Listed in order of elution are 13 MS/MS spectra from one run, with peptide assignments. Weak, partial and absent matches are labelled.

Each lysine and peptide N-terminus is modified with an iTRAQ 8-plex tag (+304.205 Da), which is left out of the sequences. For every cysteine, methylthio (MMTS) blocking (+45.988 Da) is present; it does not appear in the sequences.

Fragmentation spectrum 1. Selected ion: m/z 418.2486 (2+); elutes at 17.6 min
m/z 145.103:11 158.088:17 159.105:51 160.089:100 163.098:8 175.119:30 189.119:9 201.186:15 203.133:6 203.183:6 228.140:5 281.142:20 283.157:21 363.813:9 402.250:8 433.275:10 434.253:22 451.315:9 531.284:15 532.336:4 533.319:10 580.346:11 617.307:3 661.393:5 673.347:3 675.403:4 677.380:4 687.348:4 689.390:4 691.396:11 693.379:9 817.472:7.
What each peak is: none made
Peptide: no confident match

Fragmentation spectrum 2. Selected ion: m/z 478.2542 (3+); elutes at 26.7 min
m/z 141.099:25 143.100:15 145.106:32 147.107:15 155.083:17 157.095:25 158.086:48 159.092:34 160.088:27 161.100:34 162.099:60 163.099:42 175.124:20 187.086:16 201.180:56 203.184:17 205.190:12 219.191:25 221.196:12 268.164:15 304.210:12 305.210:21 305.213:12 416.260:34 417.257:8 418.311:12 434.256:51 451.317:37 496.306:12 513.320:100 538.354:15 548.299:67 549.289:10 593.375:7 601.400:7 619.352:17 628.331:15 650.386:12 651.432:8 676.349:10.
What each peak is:
| m/z | ion |
|---|---|
| 416.260 | y4 |
| 513.320 | y5 |
| 628.331 | y6 |
| 434.256 | b1 |
| 548.299 | b2 |
| 676.349 | b4 |
| 268.164 | int. PGL |
| 305.213 | cleaved tag |
Peptide: ENAGEDPGLAR 60%; or something else 40%

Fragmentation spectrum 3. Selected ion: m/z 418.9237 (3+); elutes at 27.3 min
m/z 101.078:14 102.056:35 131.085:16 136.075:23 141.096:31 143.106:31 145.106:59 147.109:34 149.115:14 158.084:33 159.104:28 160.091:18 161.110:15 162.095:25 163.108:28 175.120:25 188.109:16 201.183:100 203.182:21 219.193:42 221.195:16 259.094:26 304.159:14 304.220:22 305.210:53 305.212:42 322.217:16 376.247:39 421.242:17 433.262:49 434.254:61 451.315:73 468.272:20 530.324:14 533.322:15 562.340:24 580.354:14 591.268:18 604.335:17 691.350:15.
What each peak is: none made
Peptide: no confident match

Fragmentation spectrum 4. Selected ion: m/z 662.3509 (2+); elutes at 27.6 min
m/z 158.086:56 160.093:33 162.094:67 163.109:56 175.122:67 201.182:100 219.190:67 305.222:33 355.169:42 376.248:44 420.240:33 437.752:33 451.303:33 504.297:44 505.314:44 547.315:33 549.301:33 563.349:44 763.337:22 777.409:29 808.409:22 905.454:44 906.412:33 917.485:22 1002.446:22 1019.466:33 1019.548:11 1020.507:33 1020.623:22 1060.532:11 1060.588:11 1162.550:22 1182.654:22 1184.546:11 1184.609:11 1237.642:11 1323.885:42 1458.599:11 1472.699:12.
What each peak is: none made
Peptide: no confident match

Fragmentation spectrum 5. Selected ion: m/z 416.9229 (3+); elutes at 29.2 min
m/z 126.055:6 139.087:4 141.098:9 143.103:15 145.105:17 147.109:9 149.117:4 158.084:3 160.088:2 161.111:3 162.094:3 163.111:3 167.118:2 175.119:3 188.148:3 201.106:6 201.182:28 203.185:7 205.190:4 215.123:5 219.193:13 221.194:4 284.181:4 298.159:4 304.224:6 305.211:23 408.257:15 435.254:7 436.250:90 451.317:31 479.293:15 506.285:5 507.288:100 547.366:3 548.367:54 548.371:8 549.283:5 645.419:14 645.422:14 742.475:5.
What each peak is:
| m/z | ion |
|---|---|
| 451.317 | y1 |
| 548.371 | y2 |
| 645.422 | y3 |
| 742.475 | y4 |
| 506.285 | b3 |
| 305.211 | cleaved tag |
| 507.288 | b3+i |
Peptide: SGGPPPK isolated at M+1 40%; or something else 60%

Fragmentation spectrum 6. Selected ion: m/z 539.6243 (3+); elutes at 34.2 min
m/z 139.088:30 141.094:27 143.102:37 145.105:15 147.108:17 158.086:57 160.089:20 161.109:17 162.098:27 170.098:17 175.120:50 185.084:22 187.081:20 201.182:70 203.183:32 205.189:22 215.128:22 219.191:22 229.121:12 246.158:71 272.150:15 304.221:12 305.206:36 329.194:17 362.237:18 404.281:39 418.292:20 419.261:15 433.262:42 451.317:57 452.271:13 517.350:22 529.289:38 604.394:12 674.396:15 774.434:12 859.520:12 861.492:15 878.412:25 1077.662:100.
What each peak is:
| m/z | ion |
|---|---|
| 175.120 | y1 |
| 329.194 | y3 |
| 362.237 | b1 |
| 878.412 | b6 |
Peptide: GSEGENPLTVPGR 30%; or something else 70%

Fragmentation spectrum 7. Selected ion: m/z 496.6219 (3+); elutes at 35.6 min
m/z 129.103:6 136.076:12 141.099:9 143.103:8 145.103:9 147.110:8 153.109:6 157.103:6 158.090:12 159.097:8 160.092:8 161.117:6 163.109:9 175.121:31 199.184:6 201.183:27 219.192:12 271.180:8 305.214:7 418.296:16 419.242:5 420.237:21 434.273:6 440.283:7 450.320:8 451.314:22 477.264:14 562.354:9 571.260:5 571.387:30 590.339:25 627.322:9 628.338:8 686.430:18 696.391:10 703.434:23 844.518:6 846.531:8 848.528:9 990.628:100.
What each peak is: none made
Peptide: not identified

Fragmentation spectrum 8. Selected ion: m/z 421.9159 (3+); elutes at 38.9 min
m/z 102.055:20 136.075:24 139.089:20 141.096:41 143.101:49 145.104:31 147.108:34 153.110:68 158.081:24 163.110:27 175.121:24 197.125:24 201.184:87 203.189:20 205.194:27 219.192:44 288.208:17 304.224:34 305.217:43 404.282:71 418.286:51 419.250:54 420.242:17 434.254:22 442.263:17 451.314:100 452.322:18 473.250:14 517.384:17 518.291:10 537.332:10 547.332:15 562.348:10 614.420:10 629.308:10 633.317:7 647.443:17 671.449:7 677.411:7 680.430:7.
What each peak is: none made
Peptide: unassigned

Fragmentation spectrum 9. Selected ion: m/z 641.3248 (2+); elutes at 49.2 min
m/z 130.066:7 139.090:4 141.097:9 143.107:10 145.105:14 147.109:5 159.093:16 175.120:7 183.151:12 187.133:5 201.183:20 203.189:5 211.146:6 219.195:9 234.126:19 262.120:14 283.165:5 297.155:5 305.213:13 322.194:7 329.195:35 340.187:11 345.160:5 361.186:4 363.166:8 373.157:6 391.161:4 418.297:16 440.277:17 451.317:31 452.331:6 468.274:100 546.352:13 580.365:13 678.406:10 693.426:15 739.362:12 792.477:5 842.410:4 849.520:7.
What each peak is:
| m/z | ion |
|---|---|
| 175.120 | y1 |
| 418.297 | b1 |
| 546.352 | b2 |
| 693.426 | b3 |
| 842.410 | b4 |
| 305.213 | cleaved tag |
Peptide: LQFCHQR 75%; or something else 25%

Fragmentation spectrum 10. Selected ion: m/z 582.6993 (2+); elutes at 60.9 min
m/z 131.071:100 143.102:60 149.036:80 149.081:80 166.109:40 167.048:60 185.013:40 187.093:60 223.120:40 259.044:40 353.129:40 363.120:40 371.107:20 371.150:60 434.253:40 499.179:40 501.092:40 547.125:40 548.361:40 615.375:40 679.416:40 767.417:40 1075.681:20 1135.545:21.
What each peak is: none made
Peptide: no reliable match

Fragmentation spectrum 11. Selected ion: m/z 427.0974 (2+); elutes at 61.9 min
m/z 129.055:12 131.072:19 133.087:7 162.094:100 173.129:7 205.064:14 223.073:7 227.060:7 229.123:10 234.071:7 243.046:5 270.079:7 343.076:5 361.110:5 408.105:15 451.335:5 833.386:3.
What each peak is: none made
Peptide: no peptide assigned

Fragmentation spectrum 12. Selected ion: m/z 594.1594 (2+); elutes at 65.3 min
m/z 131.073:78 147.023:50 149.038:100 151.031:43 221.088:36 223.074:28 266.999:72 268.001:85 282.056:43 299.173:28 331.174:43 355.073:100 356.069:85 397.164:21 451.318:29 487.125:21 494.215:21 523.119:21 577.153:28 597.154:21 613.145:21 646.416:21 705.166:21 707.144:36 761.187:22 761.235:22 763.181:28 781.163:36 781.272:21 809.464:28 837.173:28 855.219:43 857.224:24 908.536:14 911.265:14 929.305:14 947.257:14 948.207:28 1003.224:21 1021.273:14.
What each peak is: none made
Peptide: no peptide assigned

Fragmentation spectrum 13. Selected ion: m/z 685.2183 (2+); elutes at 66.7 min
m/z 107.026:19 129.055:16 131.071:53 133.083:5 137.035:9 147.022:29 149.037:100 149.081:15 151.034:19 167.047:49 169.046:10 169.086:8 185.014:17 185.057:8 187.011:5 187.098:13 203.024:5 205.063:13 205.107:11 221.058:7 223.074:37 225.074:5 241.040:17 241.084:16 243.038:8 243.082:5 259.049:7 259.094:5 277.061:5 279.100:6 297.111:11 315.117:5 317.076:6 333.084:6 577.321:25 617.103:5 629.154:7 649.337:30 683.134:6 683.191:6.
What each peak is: none made
Peptide: unassigned

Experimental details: Taxonomy: Homo sapiens. The sample: strain: Calu-3; material: cells. Peptides were generated by digestion with trypsin. Acquisition instrument: TripleTOF 5600.